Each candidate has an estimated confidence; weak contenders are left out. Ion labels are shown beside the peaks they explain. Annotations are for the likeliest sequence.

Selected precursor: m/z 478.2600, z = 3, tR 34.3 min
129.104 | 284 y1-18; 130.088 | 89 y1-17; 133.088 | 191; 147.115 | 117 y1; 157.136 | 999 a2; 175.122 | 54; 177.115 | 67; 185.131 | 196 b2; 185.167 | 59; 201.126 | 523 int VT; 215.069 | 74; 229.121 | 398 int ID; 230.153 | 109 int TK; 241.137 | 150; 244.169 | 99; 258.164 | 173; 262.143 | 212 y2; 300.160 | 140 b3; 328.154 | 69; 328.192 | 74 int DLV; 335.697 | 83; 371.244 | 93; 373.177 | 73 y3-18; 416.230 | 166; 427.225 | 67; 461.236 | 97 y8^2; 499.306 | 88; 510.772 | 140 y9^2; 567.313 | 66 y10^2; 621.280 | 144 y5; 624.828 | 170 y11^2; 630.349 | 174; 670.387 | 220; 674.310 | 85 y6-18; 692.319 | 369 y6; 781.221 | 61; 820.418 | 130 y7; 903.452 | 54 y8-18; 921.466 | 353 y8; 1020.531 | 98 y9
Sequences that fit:
1) AIDLVTKATEEDK: 99%
PTMs: none; Calculated monoisotopic mass: 1431.7457 Da; Observed mass: 1431.758 Da

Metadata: The sample derives from Homo sapiens. Peptides were generated by digestion with trypsin. Acquired with HCD fragmentation.